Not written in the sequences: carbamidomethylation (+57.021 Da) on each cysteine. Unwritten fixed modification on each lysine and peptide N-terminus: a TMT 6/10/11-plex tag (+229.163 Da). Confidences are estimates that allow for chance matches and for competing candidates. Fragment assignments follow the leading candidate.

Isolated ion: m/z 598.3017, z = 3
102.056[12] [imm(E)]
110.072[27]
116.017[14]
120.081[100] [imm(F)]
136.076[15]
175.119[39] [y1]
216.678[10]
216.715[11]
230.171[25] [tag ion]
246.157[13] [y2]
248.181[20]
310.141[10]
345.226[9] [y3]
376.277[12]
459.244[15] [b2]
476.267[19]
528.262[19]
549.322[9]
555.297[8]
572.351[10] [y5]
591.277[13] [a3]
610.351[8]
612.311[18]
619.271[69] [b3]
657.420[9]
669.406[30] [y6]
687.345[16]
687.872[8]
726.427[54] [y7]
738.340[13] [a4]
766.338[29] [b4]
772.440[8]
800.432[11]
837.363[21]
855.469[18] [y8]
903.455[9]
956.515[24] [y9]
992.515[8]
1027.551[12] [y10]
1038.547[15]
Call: DNCFATEGPNLVAR
Confidence: confident, 99%
Other possibilities: none found
Calculated mass: 1791.8777 Da
Error: +3.1 ppm
Intensity explained: 61%
Bond coverage: 11 of 13
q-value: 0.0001
Protein match: Albumin (Alb, P02770)
Location: 589-602
Protein's organism: Rattus norvegicus
Stretches of unproven order: D1-N2, N10-L11

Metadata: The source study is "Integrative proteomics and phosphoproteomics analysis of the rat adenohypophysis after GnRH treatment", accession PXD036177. Biological source: Rattus norvegicus. Proteins were digested with trypsin. Acquisition: HCD on Q Exactive HF.